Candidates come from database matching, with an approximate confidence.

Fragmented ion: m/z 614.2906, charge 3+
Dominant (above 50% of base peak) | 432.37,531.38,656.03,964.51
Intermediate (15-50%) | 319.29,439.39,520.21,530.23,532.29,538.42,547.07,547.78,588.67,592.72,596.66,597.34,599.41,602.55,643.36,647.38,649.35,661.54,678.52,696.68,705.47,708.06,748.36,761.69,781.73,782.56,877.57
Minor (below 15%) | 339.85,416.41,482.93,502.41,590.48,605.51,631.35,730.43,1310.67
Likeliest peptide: FDGTVEVEGDNFVIDGK
Certainty: 99%
Runners-up: -
Mods: none
Calculated monoisotopic mass: 1839.8527 Da
Share of listed intensity explained: 67%
Measured neutral mass: 1839.850 Da
Ion assignments: y3 319.29, y4 432.37, y5 531.38, y6 678.52, y6^2+ 339.85, y9 964.51, y9^2+ 482.93, y11^2+ 596.66, y12^2+ 661.54, y14^2+ 761.69, b5 520.21, b6 649.35, b7 748.36, b8 877.57, b8^2+ 439.39, b12 1310.67, b12^2+ 656.03, b13^2+ 705.47, y10-H2O^2+ 538.42, b5-H2O 502.41, b6-H2O 631.35, b7-H2O 730.43, y5 M+1 532.29

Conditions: The study's record names Bathymodiolus thermophilus and Bathymodiolus azoricus. Sample details: material: gill tissue. The digesting enzyme was trypsin. Fragment m/z values are accurate only to about 0.5.